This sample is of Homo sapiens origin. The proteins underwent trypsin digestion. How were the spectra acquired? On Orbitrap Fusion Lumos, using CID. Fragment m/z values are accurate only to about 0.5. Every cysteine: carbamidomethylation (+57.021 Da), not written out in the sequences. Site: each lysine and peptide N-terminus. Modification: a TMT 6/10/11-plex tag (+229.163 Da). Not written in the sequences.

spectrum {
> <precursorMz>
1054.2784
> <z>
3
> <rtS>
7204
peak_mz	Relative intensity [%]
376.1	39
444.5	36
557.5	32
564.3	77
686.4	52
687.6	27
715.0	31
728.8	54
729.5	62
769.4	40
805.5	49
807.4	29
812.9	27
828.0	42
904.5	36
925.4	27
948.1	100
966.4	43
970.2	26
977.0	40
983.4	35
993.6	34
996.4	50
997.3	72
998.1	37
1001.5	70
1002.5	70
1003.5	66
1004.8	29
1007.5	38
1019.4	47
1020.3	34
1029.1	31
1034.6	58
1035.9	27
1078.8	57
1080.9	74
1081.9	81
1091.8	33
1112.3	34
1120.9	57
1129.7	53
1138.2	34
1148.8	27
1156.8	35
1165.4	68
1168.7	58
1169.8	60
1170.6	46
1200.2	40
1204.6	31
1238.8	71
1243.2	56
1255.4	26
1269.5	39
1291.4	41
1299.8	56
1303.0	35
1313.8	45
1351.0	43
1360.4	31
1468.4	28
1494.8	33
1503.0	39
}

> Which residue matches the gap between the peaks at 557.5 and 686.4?
The distance between the peaks is 128.9, which fits the residue mass of glutamate (E), 129.0.

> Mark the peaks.
376.1 = y1 +K, 564.3 = y3 +ST, 805.5 = y5 +QI, 904.5 = y6 +V, 1168.7 = y8 +YT, 1080.9 = y15^2+, 1303.0 = y18^2+ +EWE, 557.5 = b3 +TIL, 686.4 = b4 +E, 1001.5 = b6 +WE, 997.3 = b13^2+, 1078.8 = b14^2+ +Y, 687.6 = b4 iso1

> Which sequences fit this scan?
#1 TILEWEPKPVNQVYTVQISTK 0.99

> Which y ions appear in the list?
y1, y3, y5, y6, y8, y15 and y18.

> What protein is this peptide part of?
Tissue factor (F3, P13726), residues 53 to 73.

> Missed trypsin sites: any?
None.

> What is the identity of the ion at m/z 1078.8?
The m/z 1078.8 peak is b14^2+, meaning the first 14 residues (TILEWEPKPVNQVY), charge 2+.